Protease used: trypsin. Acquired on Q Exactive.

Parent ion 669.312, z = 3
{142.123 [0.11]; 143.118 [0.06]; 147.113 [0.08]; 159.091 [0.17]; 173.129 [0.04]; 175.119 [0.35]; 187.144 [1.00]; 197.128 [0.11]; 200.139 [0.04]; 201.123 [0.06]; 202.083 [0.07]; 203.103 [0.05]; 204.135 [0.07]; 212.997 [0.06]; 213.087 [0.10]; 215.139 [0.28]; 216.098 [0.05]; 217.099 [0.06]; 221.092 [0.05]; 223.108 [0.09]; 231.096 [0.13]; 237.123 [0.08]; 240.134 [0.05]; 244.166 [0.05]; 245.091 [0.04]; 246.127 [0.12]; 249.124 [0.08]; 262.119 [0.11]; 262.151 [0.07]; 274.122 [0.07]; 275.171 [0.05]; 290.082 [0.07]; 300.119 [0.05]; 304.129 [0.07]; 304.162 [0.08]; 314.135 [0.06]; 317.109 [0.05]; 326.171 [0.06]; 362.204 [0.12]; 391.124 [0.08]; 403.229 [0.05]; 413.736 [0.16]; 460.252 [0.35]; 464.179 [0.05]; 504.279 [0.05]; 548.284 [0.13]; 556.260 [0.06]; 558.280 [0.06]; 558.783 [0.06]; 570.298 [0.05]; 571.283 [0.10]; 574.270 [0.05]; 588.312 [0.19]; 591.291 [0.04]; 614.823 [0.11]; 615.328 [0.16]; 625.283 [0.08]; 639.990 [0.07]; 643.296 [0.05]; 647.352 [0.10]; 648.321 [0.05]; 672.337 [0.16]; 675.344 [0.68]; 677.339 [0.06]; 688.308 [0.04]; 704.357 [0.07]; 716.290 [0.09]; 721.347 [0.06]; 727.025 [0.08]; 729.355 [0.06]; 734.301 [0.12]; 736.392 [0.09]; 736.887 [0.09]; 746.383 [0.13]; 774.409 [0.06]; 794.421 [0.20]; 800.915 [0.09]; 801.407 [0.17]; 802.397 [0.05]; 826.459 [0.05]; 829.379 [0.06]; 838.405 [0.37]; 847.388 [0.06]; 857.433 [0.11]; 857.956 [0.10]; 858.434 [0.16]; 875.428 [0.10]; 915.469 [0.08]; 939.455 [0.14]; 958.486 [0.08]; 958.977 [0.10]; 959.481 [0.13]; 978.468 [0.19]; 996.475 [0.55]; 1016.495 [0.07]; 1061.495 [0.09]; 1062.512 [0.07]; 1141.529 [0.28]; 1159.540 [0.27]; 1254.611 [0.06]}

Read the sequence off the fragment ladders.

The precursor ion (m/z 669.312, charge 3+) has a neutral mass of 2004.914 Da.

With water plus a proton (19.018) as the starting point, the y ladder from the C-terminus reads:
y1 175.119: +156.101 = R
y2 304.162: +129.043 = E
y3 403.229: +99.067 = V
y4 460.252: +57.023 = G
y5 588.312: +128.060 = Q
y6 675.344: +87.032 = S
y7 838.405: +163.061 = Y
y8 939.455: +101.050 = T
y9 996.475: +57.020 = G
y10 1159.540: +163.065 = Y
From the last y ion to the whole peptide (MH+): 846.38 = a gap (residues unknown)

Starting from a proton (1.007), the b series reads from the N-terminus:
b2 215.139: +214.132 = maybe L/I + T; order not shown
b? 574.270: +359.131 = a gap (residues unknown)
b? 734.301: +160.031 = C(+57.02)
b? 847.388: +113.087 = L/I

Putting the steps together: [214.132 Da][359.131 Da]C(+57.02)LYGTYSQGVER. This is not a full sequence. Read L as L or I.

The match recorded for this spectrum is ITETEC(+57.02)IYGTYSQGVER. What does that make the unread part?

Gap 214.132 -> IT (214.132)
Gap 359.131 -> ETE (359.133)
The whole peptide comes to 2004.910 Da, against 2004.914 measured.

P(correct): 99%
Annotation:
- a2, 187.144
- y6, 675.344
- y9, 996.475
- y7, 838.405
- y4, 460.252
- y1, 175.119
- y10-H2O, 1141.529
- b2, 215.139
- y10, 1159.540
- y9-H2O, 978.468
- y5, 588.312
- y8, 939.455
- int. TE, 231.096
- int. C(+57.02)I-CO, 246.127
- b6, 734.301
- b2-H2O, 197.128
- y5-NH3, 571.283
- int. TE-H2O, 213.087
- b6-H2O, 716.290
- y2, 304.162
- int. C(+57.02)I, 274.122
- int. EC(+57.02), 290.082
- y11-H2O, 1254.611
- b7-H2O, 829.379
- b5-H2O, 556.260
- b3-H2O, 326.171
- b7, 847.388
- int. YG, 221.092
- int. SQ, 216.098
- int. TE-CO, 203.103
- y5-H2O, 570.298
- y3, 403.229
- b5, 574.270